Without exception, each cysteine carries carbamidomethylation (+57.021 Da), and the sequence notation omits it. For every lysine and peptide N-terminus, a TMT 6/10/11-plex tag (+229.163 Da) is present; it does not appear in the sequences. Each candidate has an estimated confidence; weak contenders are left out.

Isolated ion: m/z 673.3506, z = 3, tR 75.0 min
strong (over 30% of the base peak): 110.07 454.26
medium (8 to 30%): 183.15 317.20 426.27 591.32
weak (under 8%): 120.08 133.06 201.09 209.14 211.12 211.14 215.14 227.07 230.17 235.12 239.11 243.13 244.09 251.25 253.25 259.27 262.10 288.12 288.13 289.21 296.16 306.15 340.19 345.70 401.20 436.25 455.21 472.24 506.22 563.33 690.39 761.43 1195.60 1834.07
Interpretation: SHHVAFSAELTHPIEN (0.99)
Modifications: only the fixed ones; Error: +3.9 ppm; Bond coverage: 9 of 15; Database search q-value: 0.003; Order taken from the database: F6-E9, L10-H12, P13-I14
Ions assigned:
110.07: H immonium
120.08: F immonium
133.06: y1
183.15: int. PI-CO
201.09: int. AE
211.12: int. TH-CO
211.14: int. PI
215.14: int. LT
230.17: cleaved tag
235.12: int. HP
239.11: int. TH
243.13: int. EL
244.09: y2-H2O
262.10: y2
288.12: int. SAE
288.13: int. AFS-H2O
289.21: a1
296.16: b3 2+
306.15: int. AFS
317.20: b1
340.19: int. PIE
345.70: b4 2+
401.20: int. SAEL
426.27: a2
436.25: b2-H2O
454.26: b2
455.21: y4-NH3
472.24: y4
563.33: a3
591.32: b3
690.39: b4
761.43: b5
1195.60: b9

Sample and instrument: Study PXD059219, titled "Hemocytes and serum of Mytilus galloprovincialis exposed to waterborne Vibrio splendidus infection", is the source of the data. Sample source (organism): Mytilus galloprovincialis. Digested with trypsin. Note that the instrument was LTQ Orbitrap Elite.